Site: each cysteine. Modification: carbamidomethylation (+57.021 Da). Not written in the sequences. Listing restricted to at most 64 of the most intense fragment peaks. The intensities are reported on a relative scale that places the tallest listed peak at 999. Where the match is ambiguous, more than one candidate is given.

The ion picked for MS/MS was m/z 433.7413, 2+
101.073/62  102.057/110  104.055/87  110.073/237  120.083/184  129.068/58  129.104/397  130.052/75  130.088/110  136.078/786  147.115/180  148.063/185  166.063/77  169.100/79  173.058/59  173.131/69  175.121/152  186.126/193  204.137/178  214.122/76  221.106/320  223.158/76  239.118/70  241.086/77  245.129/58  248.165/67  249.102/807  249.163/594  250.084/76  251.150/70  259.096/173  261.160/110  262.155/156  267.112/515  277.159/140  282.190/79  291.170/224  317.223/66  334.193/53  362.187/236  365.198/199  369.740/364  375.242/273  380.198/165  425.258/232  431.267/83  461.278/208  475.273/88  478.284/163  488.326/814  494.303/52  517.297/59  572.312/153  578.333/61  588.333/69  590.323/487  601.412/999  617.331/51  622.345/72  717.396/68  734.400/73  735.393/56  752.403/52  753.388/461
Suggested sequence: IYEGLSGK
Match confidence: very strong
Explained intensity: 33%
Protein match: Metal ABC transporter substrate-binding protein (RAK27_11210, A0AAW9JX80)
Location: 306-313
Protein's organism: Carnobacterium maltaromaticum
Neutral mass: 865.468 Da
Peak assignments: 102.057 (imm E) | 129.104 (y_1-H2O) | 130.088 (y_1-NH3) | 136.078 (imm Y) | 147.115 (y_1) | 186.126 (y_2-H2O) | 204.137 (y_2) | 249.163 (a_2) | 277.159 (b_2) | 291.170 (y_3) | 461.278 (y_5) | 572.312 (y_6-H2O) | 590.323 (y_6) | 753.388 (y_7)
Another precursor seems to contribute: EHILLSR, 2+, precursor 434.26. Ions: 175.121 (y_1) | 262.155 (y_2) | 267.112 (b_2) | 375.242 (y_3) | 380.198 (b_3) | 488.326 (y_4) | 601.412 (y_5)

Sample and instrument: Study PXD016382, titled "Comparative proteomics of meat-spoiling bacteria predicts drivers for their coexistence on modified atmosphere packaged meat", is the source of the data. The sample: material: bacterial cells; medium: meat simulation medium; time: exponential growth phase. Cleaved with trypsin. Fragment spectra were generated by HCD and measured on Q Exactive HF-X.